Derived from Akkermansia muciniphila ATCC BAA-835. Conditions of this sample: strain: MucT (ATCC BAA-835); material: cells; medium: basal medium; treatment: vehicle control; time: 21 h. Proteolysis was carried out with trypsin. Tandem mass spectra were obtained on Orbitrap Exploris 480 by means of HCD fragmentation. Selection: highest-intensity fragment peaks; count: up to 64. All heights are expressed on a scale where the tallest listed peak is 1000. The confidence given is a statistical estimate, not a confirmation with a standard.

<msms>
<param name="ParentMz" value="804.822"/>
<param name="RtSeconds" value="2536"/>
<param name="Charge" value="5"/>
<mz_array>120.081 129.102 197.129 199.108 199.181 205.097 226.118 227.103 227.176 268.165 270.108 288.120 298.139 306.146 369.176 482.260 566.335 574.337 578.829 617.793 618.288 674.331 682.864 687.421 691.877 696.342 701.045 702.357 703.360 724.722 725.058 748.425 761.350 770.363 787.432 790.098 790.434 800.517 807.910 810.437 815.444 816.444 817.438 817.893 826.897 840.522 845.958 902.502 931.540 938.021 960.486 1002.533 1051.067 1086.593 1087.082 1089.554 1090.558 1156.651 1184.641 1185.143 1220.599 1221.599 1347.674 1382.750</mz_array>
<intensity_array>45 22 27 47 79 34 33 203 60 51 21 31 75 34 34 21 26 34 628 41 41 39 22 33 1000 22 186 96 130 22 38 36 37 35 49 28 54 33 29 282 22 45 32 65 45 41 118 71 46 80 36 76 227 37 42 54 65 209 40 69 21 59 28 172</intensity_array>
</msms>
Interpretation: FGTPGNESLEHVEAALPVAPEALAPIIREHASMPEALR - 0.90
PTMs: none
Elemental formula: C178H283N49O55S
Calculated monoisotopic mass: 4019.0575 Da
Share of listed intensity explained: 34%
Bond coverage: 11 of 37
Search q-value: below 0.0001
Species: Akkermansia muciniphila
Residues the ladder does not order: F1-G2, P4-A15, P17-V18, P25-R38
Explained peaks: imm. F at 120.081, b2 at 205.097, PVA internal at 268.165, APE internal at 298.139, b3 at 306.146, APEA internal at 369.176, PEALA internal at 482.260, y19(3+) at 701.045, y20(3+) at 724.722, y20(3+)+i at 725.058, b15-18(2+) at 761.350, b15(2+) at 770.363, y22(3+) at 790.098, y22(3+)+i at 790.434, y14(2+) at 810.437, b16-18(2+) at 817.893, b16(2+) at 826.897, y15(2+) at 845.958, y16(2+) at 902.502, y17(2+) at 938.021, b19(2+) at 960.486, y18(2+) at 1002.533, y19(2+) at 1051.067, y20(2+) at 1086.593, y22(2+) at 1184.641, y22(2+)+i at 1185.143